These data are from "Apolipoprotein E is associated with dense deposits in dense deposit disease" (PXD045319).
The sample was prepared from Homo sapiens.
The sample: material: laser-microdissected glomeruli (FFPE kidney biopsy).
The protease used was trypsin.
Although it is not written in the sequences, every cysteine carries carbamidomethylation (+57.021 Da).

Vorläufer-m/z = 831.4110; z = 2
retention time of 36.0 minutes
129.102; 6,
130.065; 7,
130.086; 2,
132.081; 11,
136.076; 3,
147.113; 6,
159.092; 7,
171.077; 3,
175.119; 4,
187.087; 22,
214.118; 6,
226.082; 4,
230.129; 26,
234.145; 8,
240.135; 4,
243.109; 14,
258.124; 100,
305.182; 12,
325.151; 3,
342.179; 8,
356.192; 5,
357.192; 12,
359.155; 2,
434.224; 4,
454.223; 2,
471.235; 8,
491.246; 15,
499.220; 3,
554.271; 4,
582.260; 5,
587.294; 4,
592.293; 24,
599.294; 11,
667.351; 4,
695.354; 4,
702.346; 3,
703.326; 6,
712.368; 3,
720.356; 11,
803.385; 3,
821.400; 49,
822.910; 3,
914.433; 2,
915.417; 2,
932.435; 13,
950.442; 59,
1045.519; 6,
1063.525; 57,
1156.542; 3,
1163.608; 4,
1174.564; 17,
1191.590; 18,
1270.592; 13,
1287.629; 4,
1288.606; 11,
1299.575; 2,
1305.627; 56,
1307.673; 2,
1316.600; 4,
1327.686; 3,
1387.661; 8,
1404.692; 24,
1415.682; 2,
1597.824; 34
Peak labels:
mz,ion
147.113,y1 +K
234.145,y2 +S
305.182,y3 +A
434.224,y4 +E
491.246,y5 +G
592.293,y6 +T
720.356,y7 +Q
821.400,y8 +T
950.442,y9 +E
1063.525,y10 +L
1191.590,y11 +Q
1305.627,y12 +N
1404.692,y13 +V
258.124,b2 +AW
357.192,b3 +V
471.235,b4 +N
599.294,b5 +Q
129.102,y1-H2O
130.086,y1-NH3
702.346,y7-H2O
703.326,y7-NH3
803.385,y8-H2O
932.435,y9-H2O
1045.519,y10-H2O
1174.564,y11-NH3
587.294,y11-H2O 2+
1287.629,y12-H2O
1288.606,y12-NH3
1387.661,y13-NH3
695.354,b6-NH3
230.129,a2
214.118,VN internal
243.109,NQ internal
342.179,VNQ internal
356.192,NQL internal
359.155,ETQ internal
159.092,immonium W
Plausible peptides: {"AWVNQLETQTGEASK": "99%"}
PTMs: none; Error: +1.1 ppm; Cleavages seen: 13 of 14; Source protein: Ras GTPase-activating-like protein IQGAP2 (IQGAP2, Q13576); Residues: 1010-1024; Organism: Homo sapiens; Precursor neutral mass: 1660.807 Da